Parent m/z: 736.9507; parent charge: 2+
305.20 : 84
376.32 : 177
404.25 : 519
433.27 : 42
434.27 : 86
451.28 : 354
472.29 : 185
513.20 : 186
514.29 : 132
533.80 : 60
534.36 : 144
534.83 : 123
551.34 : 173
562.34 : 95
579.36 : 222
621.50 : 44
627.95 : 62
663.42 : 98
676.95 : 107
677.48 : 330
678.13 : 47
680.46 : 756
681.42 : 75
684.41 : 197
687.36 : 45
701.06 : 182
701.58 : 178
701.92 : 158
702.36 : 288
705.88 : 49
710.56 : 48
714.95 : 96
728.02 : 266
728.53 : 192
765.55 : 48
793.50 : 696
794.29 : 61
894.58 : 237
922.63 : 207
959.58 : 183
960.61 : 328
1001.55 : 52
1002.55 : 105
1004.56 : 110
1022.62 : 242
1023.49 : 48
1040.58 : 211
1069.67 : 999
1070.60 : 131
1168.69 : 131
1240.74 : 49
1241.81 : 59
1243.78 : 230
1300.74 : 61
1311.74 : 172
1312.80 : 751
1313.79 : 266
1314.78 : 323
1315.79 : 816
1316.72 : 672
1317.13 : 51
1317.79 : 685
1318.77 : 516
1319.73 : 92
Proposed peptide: (tmtpro)-VFELTQK(tmtpro) [99%]
Calculated monoisotopic mass: 1471.8896 Da
Error: -1.8 ppm
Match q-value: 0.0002
Order taken from the database: L4-T5
Peak annotations:
- y1, 451.28
- y2, 579.36
- y4, 793.50
- y5, 922.63
- y6, 1069.67
- b1, 404.25
- b2, 551.34
- b5, 894.58
- b6, 1022.62
- y1-H2O, 433.27
- y1-NH3, 434.27
- y2-NH3, 562.34
- b2-NH3, 534.36
- b6-H2O, 1004.56
- a1, 376.32
- a4, 765.55
- y3-NH3 or b3-NH3, 663.42
- y3 or b3, 680.46
- precursor-H2O²⁺, 728.02
- b6 isotope, 1023.49
- y6 isotope, 1070.60

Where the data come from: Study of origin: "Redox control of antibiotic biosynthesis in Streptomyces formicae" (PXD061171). Sample: Streptomyces formicae. Sample details: material: whole-cell biomass; medium: SFM agar; time: 5 days growth. The proteins underwent trypsin digestion. Instrument used: Orbitrap Eclipse. Fragmentation used: CID. Fragment masses are of low resolution, good to about 0.5 m/z.